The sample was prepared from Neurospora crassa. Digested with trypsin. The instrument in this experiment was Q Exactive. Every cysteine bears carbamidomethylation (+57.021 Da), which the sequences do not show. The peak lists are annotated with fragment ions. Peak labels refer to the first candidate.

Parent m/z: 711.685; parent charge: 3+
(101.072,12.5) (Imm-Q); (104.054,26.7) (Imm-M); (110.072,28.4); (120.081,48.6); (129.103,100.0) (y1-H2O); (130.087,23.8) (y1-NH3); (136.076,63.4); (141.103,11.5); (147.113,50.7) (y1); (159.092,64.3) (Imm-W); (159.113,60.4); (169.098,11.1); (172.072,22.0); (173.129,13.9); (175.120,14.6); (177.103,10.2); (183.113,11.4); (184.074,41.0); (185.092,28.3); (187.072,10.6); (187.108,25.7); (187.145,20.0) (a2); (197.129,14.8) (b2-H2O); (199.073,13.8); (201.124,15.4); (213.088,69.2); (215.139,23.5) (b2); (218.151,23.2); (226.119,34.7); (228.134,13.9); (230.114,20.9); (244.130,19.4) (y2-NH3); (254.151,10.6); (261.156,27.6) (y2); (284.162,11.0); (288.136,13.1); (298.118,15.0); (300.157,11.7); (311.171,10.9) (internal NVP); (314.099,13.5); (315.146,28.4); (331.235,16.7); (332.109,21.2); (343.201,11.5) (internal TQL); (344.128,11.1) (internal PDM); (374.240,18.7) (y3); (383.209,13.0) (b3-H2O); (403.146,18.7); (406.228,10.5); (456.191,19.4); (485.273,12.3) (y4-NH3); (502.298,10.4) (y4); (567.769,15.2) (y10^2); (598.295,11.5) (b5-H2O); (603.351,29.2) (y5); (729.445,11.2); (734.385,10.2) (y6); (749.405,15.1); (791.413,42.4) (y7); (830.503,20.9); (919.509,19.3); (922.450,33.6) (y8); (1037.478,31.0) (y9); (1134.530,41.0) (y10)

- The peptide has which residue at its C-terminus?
  Residue: lysine (K).

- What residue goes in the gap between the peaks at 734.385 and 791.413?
  Here the gap is 57.028, a match for glycine (G) with its residue mass of 57.021.

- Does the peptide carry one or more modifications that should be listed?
  No, nothing to report.

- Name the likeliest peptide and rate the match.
  LTWQSIGNVPDMGMTQLNK [very strong, 99%]